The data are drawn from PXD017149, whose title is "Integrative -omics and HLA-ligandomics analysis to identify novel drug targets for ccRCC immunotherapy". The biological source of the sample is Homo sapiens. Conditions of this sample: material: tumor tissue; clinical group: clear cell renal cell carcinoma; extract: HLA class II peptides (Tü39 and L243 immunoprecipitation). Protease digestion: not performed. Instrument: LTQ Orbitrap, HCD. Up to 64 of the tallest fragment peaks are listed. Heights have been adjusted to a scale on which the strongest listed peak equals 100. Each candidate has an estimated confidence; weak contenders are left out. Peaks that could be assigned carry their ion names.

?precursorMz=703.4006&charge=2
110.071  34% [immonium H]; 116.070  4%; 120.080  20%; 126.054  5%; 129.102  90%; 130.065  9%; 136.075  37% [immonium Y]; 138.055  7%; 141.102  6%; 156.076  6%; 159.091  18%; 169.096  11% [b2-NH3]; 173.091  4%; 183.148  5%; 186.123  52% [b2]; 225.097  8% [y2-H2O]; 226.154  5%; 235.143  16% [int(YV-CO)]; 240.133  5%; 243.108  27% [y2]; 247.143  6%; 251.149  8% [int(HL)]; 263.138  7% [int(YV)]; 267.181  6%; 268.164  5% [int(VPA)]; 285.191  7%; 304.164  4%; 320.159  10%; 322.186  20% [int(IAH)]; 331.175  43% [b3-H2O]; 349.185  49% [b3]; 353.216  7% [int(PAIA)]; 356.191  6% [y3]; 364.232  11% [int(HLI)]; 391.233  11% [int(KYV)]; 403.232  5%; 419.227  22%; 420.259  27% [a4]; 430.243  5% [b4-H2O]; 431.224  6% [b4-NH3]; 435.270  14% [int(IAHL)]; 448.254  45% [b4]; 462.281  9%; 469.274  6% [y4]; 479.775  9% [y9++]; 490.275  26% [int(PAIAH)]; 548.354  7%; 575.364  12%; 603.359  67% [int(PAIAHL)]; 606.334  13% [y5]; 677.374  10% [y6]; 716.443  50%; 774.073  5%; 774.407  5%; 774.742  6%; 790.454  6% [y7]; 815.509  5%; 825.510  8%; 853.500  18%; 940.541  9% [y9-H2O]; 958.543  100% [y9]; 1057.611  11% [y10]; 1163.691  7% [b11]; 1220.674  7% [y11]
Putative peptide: GKYVPAIAHLIHS
Posterior probability: 0.99
Modifications: none
Formula: C66H104N18O16
Monoisotopic mass: 1404.7878 Da
Precursor error: -0.8 ppm
Share of listed intensity explained: 66%
Bonds covered: 9 of 12
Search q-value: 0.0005
Source protein: Probable serine carboxypeptidase CPVL (CPVL, Q9H3G5)
Position in protein: 207-219
Taxon: Homo sapiens
Neutral mass: 1404.787 Da